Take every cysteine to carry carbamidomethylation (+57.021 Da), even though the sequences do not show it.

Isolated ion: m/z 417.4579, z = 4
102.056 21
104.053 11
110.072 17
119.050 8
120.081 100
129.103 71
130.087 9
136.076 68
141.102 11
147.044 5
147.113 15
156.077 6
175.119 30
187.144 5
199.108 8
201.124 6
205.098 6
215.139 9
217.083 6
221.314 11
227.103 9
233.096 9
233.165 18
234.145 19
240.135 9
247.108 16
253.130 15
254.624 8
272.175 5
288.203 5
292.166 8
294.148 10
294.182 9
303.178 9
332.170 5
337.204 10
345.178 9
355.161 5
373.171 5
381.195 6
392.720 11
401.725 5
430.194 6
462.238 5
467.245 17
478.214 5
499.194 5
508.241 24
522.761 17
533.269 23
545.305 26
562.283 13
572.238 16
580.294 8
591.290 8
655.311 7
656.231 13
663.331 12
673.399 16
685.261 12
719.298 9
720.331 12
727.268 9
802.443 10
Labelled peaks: 136.08 (immonium Y) | 175.12 (y1) | 545.31 (y4) | 508.24 (b4) | 102.06 (immonium E) | 522.76 (y8-18^2) | 467.25 (y7^2) | 673.40 (y5) | 104.05 (immonium M) | 392.72 (y6-18^2) | 337.20 (y5^2) | 802.44 (y6) | 294.15 (b5-18^2) | 345.18 (internal KTD) | 303.18 (y2) | 580.29 (y9^2) | 292.17 (b2) | 254.62 (b4^2) | 401.73 (y6^2)
Potential peptides:
  YKTDPEMEKELQR (confident)
Mods: none
Chemical formula: C71H115N19O25S
Calculated monoisotopic mass: 1665.8032 Da
Mass error: -0.4 ppm
Share of listed intensity explained: 35%
Backbone bonds with an ion: 8 of 12
Protein: Periplakin (PPL, O60437)
Residues: 1238-1250
Protein's organism: Homo sapiens
Observed mass: 1665.802 Da

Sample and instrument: The sample under study is from Homo sapiens. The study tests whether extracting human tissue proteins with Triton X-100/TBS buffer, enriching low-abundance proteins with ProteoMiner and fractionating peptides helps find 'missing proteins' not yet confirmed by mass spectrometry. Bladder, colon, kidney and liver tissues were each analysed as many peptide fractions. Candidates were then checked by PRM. Digestion enzyme: trypsin. Tandem mass spectra were obtained by HCD.